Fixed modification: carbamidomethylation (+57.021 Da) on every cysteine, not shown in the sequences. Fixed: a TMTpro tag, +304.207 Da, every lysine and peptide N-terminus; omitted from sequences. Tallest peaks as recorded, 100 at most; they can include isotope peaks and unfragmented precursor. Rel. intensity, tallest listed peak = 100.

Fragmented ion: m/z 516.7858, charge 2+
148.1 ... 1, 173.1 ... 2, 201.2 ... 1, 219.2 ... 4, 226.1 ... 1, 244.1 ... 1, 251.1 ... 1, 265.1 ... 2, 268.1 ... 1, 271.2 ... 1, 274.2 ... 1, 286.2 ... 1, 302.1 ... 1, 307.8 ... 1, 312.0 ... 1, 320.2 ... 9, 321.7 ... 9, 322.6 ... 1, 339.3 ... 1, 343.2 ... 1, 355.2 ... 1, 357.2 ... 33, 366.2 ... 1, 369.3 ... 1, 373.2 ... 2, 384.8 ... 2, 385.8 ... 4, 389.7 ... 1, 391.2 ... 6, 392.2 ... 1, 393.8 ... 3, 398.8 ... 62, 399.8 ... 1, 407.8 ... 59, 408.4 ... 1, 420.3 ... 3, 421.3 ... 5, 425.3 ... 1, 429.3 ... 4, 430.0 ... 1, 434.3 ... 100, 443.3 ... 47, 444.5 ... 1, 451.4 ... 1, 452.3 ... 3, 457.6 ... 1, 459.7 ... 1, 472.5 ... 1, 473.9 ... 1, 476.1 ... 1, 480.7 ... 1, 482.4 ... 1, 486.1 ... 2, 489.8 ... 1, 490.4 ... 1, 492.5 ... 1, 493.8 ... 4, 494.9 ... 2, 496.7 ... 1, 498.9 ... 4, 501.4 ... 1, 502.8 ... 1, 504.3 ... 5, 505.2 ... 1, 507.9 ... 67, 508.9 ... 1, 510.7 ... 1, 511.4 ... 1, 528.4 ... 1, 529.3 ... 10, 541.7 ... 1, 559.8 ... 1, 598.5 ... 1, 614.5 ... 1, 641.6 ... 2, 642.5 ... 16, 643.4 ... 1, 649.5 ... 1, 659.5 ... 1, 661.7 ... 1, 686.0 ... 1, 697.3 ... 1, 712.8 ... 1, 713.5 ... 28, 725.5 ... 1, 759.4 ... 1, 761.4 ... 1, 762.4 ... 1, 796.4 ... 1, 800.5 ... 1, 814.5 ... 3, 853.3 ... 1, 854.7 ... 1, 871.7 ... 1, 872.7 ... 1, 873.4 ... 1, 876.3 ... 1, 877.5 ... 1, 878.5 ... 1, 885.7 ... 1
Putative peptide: SHLATAE [confident, 99%]
PTMs: only the fixed ones; Formula: C38[13C]7H74N10[15N]2O15; Mass error: -0.2 ppm; Intensity explained: 53%; Cleavages seen: 5 of 6; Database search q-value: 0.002; Neutral mass: 1031.557 Da; Order taken from the database: S1-H2
Fragment ions:
219.2 → y2
320.2 → y3
357.2 → b4++
391.2 → y4
407.8 → b5++
443.3 → b6++
504.3 → y5
505.2 → y5 13C
507.9 → prec-H2O++
529.3 → b2
642.5 → b3
643.4 → b3 13C
713.5 → b4
814.5 → b5

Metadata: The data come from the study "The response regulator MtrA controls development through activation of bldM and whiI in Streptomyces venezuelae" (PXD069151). Species sampled: Streptomyces venezuelae. Proteins were proteolysed with trypsin. Acquisition details: instrument Orbitrap Eclipse, fragmentation CID. Fragment m/z values are accurate only to about 0.5.